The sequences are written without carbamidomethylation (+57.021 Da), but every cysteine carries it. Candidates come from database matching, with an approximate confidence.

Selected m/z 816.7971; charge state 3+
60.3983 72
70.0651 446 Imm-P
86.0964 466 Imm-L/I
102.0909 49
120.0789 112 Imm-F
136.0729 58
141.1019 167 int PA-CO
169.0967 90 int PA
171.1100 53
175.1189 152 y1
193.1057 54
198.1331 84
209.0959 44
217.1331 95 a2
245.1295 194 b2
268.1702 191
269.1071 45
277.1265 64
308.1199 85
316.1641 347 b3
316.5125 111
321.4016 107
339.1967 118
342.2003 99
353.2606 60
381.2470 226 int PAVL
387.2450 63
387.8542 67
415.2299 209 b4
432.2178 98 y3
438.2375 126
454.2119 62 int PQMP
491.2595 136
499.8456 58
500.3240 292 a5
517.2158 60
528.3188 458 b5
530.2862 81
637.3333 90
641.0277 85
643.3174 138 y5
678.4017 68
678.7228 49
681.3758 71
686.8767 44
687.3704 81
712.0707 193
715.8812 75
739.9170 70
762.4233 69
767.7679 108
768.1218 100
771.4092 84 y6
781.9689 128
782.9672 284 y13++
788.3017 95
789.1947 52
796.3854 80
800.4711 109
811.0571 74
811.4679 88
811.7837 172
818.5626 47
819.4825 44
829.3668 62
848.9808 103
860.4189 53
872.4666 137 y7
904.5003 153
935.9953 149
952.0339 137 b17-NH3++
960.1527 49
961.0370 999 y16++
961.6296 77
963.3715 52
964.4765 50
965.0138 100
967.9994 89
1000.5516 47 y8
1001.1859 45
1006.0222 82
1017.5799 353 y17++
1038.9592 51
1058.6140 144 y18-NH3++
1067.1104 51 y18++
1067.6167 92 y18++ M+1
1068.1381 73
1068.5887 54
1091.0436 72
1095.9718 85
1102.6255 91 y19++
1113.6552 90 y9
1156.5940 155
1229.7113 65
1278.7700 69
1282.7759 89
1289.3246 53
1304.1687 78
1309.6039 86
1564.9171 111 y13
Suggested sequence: FPAVLPQMPLQLIKTKNPEQR, 0.99
Modifications: none; Elemental formula: C112H186N30O29S; Theoretical neutral mass: 2447.3723 Da; Precursor error: -1.1 ppm; Matched intensity: 51%; Backbone bonds with an ion: 12 of 20; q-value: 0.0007; Measured neutral mass: 2447.369 Da; Order not shown by the fragments: F1-P2, P6-M8, P9-L12, N17-P18, E19-Q20

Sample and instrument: Protein digestion was performed with trypsin. Peptides were fragmented with CID.